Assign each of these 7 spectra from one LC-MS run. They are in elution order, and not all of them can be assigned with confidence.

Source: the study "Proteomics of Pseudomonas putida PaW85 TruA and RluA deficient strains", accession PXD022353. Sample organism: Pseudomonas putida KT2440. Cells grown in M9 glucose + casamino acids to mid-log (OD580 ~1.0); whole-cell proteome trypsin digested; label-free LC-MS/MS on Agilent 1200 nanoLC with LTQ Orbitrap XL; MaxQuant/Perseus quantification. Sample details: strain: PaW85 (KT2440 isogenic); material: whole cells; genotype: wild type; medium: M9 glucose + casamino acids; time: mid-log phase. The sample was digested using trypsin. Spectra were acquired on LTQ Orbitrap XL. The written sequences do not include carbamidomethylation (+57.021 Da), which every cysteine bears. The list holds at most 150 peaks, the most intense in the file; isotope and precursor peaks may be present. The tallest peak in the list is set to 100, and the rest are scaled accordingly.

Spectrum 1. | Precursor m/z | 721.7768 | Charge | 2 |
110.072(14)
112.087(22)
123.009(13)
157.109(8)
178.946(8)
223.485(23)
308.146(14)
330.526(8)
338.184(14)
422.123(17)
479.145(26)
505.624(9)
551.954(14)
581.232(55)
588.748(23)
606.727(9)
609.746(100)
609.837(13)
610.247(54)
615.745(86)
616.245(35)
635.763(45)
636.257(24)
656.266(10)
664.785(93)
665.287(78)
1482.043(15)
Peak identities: none
Possible peptides: no reliable match

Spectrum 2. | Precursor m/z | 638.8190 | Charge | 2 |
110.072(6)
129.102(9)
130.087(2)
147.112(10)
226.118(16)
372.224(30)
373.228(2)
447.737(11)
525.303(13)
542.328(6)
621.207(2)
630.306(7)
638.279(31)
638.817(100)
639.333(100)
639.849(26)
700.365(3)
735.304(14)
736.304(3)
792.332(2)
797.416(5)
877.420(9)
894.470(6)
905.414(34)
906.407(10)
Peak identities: 638.817 p++; 905.414 b8; 372.224 y3; 226.118 internal-PQ; 735.304 b6; 525.303 y5-NH3; 147.112 y1; 877.420 a8; 129.102 y1-H2O; 630.306 p-NH3++; 542.328 y5; 736.304 b6 iso1; 792.332 b7; 373.228 y3 iso1; 130.087 y1-NH3
Possible peptides: {"NRGYEDGLPQK": "probable"}
Modifications: none
Monoisotopic mass: 1275.6208 Da
Share of listed intensity explained: 56%
Species: Pseudomonas putida
Residues whose order the peaks leave open: N1-D6, P9-Q10

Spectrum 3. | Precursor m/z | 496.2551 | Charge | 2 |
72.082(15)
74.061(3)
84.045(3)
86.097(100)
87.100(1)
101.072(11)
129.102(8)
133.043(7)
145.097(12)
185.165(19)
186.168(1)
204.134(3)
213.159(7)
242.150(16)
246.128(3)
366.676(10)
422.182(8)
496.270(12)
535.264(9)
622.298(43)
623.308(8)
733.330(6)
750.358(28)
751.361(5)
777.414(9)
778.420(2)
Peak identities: 86.097 imm. L/I; 622.298 y5; 750.358 y6; 242.150 b3; 101.072 a2; 366.676 y6-H2O++; 535.264 y4; 422.182 y3; 133.043 imm. C(cam); 733.330 y6-NH3; 751.361 y6 iso1; 84.045 imm. Q-NH3; 87.100 imm. L/I iso1
Possible peptides: {"GAIQSLCSR": "probable"}
Modifications: only the fixed ones
Monoisotopic mass: 990.4917 Da
Share of listed intensity explained: 71%
Species: Pseudomonas putida
Residues whose order the peaks leave open: G1-I3, C7-R9

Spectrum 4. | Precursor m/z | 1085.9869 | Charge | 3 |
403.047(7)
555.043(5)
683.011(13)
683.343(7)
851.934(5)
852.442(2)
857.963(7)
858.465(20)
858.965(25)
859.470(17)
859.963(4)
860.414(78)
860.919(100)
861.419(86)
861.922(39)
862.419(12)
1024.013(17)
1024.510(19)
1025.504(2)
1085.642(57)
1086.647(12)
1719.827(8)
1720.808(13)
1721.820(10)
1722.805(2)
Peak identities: none
Possible peptides: none found

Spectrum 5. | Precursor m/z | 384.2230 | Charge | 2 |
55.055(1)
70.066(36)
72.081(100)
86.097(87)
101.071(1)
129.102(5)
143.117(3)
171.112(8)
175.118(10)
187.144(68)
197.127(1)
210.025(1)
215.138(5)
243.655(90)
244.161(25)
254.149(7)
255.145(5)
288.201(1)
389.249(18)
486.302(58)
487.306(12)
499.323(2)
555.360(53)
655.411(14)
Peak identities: 72.081 imm. V; 243.655 y4++; 86.097 imm. L/I; 187.144 internal-TL-CO; 486.302 y4; 70.066 imm. P; 389.249 y3; 487.306 y4 iso1; 175.118 y1; 171.112 internal-AV; 254.149 a3; 215.138 internal-TL; 143.117 internal-AV-CO; 288.201 y2; 101.071 imm. Q; 197.127 internal-VP
Possible peptides: {"(-17.03)-QAVPTLR": "possible"}

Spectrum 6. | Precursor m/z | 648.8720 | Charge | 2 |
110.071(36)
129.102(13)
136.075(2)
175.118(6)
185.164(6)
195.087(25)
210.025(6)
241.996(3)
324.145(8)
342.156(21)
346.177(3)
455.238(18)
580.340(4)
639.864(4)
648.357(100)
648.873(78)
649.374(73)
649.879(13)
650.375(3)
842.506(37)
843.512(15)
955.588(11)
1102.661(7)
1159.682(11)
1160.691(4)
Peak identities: 648.873 p++; 649.374 p++ iso1; 842.506 y7; 110.071 imm. H; 195.087 b2; 342.156 b3; 455.238 b4; 843.512 y7 iso1; 649.879 p++ iso2; 1159.682 y10; 955.588 y8; 324.145 b3-H2O; 1102.661 y9; 175.118 y1; 1160.691 y10 iso1; 639.864 p-H2O++; 580.340 y10++; 650.375 p++ iso3
Possible peptides: {"HGFLPLKEISR": "confident"}
Modifications: none
Monoisotopic mass: 1295.7350 Da
Share of listed intensity explained: 74%
Species: Pseudomonas putida
Residues whose order the peaks leave open: P5-S10

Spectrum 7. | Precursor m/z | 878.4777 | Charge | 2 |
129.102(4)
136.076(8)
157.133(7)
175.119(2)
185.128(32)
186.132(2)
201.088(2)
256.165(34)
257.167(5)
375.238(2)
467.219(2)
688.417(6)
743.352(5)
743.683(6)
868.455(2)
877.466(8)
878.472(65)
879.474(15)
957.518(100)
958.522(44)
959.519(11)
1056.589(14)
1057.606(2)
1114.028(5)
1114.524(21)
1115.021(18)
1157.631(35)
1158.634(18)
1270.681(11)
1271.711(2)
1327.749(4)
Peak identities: none
Possible peptides: unassigned